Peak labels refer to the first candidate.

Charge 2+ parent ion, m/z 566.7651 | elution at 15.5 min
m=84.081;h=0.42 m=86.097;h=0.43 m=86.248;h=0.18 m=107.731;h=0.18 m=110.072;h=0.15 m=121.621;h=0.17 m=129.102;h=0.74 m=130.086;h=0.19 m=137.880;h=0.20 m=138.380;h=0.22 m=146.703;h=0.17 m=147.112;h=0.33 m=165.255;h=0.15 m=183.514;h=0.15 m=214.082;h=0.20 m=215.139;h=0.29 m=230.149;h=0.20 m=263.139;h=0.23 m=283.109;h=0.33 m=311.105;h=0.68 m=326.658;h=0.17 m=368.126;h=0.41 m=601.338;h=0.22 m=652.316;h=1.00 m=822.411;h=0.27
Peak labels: 652.316 [y5+]; 326.658 [y5++]; 822.411 [y7+]; 311.105 [b2+]; 368.126 [b3+]; 283.109 [a2+]; 86.097 [immonium L/I]; 110.072 [immonium H]
Rank 1: M[+15.9949]YGIPENHR
Match confidence: 80%
Other contenders: another sequence or form (20%)
Precursor neutral mass: 1131.516 Da

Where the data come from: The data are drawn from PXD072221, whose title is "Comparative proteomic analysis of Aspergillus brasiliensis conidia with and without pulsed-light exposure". Origin (species): Aspergillus brasiliensis CBS 101740. The sample: strain: CBS 101740; material: conidia; treatment: pulsed light; dose: 1.24 J/cm2. Digestion of the proteins employed trypsin. Acquisition instrument: Q Exactive HF.